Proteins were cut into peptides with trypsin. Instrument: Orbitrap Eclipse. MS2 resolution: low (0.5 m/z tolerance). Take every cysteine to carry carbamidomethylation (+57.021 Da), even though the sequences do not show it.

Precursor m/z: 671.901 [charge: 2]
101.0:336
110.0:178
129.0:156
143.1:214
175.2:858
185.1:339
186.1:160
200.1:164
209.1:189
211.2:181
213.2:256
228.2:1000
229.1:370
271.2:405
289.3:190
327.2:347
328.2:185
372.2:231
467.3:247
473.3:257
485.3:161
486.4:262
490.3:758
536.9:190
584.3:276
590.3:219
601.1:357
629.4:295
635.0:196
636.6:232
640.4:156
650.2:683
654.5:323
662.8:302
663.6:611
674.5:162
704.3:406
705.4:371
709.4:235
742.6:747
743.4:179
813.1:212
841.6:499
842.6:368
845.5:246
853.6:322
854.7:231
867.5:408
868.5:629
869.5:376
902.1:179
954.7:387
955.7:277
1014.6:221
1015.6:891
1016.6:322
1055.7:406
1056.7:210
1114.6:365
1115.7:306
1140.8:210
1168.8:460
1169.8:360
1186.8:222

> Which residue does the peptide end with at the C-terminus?
Arginine, symbol R.

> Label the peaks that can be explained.
y1 +R = 175.2 | y4 +PFA = 490.3 | y8(2+) = 486.4 | y9(2+) +T = 536.9 | y10(2+) +Q = 601.1 | y11(2+) +A = 636.6 | b2 +AA = 143.1 | b3 +Q = 271.2 | b4 +T = 372.2 | b5 +L = 485.3 | b6 +V = 584.3 | b8 +LR = 853.6 | b11 +PFA = 1168.8 | y2-H2O = 228.2 | y4-NH3 = 473.3 | y5-NH3 = 629.4 | b5-H2O = 467.3 | a11 = 1140.8 | precursor-H2O(2+) = 662.8 | b11 13C = 1169.8

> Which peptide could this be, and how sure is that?
AAQTLVLRPFAR
Confidence: confident

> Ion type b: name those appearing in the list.
b2, b3, b4, b5, b6, b8 and b11.

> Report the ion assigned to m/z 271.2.
m/z 271.2 corresponds to b3, i.e. the first 3 residues (AAQ), charge 1+.

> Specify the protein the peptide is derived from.
Apicomplexan specific, related protein (TGME49_223790, S8G5H2), residues 501 to 512.

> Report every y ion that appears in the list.
y1, y4, y8, y9, y10 and y11.